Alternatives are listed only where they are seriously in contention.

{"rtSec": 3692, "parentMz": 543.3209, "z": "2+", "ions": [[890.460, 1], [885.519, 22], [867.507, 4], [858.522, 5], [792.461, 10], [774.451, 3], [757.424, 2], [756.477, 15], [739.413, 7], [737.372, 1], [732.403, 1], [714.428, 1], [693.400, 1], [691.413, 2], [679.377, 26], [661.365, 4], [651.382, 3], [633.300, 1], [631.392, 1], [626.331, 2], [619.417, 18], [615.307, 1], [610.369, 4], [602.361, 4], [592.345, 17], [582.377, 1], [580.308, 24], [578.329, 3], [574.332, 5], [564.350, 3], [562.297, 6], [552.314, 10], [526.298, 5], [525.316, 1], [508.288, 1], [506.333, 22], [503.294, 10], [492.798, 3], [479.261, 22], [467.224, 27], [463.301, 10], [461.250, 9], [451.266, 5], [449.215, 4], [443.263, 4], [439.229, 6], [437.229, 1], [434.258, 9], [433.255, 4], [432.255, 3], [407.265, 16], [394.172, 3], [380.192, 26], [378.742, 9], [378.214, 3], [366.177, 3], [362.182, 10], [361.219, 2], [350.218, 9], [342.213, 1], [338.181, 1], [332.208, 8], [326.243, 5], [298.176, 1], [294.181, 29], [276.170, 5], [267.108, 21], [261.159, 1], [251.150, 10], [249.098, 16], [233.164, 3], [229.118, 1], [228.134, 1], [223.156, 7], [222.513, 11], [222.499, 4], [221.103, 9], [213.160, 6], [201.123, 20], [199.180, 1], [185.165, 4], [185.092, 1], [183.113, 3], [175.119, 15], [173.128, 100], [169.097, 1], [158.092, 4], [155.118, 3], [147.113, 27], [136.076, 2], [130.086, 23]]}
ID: TVEHIVLFK - 99%
PTMs: none | Molecular formula: C52H84N12O13 | Share of listed intensity explained: 78% | Cleavages seen: 8 of 8 | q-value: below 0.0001 | Order not fixed by the main ion series: none
Explained peaks: a2+ = 173.128, y2+ = 294.181, b4+ = 467.224, y1+ = 147.113, EHI internal = 380.192, b6+ = 679.377, b5+ = 580.308, y1-NH3+ = 130.086, y4+ = 506.333, VEHI internal = 479.261, y7+ = 885.519, EH internal = 267.108, b2+ = 201.123, y5+ = 619.417, EH-H2O internal = 249.098, y3+ = 407.265, y6+ = 756.477, EHI-H2O internal = 362.182, HI internal = 251.150, b7+ = 792.461, HIVL internal = 463.301, a5+ = 552.314, y6++ = 378.742, HIV internal = 350.218, y7-H2O++ = 434.258, HI-CO internal = 223.156, b5-H2O+ = 562.297, IV internal = 213.160, a4+ = 439.229, IVL internal = 326.243, y2-H2O+ = 276.170, b6-H2O+ = 661.365, y7++ = 443.263, y7-H2O+ = 867.507, IV-CO internal = 185.165, b4-H2O+ = 449.215, LF-CO internal = 233.164, a6+ = 651.382, VEH internal = 366.177, y8++ = 492.798, b2-H2O+ = 183.113, b7-H2O+ = 774.451, LF internal = 261.159, VE internal = 229.118

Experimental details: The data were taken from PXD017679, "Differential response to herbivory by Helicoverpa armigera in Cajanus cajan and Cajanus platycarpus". The sample was prepared from Cajanus cajan. Sample conditions: material: leaf. Enzyme used for proteolysis: trypsin. The instrument in this experiment was Q Exactive HF.